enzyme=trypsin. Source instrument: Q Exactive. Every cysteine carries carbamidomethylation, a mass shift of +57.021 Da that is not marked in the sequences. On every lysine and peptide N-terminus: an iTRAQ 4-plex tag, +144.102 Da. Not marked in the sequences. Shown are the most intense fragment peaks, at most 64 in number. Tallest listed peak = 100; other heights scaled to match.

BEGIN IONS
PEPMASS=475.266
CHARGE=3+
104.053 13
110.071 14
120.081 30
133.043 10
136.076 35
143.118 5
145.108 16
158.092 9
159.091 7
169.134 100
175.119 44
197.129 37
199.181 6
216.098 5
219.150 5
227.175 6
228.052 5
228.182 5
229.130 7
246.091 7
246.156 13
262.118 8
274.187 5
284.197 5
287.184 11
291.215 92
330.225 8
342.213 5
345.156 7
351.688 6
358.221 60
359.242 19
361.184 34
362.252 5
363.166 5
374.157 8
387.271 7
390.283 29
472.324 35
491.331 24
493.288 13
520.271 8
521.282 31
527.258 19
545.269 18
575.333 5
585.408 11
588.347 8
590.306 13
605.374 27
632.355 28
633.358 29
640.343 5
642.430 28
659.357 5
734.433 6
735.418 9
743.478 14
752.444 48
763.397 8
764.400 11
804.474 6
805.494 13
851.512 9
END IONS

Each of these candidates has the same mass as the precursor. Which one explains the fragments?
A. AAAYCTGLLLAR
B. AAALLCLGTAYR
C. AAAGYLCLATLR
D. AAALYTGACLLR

A
Number of matched b and y ions: 10 for A, 3 for B, 3 for C and 5 for D.

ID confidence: very high, 99%
Interpreted peaks: imm. C(cam) at 133.043, imm. Y at 136.076, intact tag at 145.108, y1-NH3 at 158.092, y1 at 175.119, y2-NH3 at 229.130, y2 at 246.156, GLL internal at 284.197, b2 at 287.184, a3 at 330.225, y3-NH3 at 342.213, b3 at 358.221, y3 at 359.242, y4 at 472.324, a4 at 493.288, b4 at 521.282, y5 at 585.408, y6 at 642.430, y7 at 743.478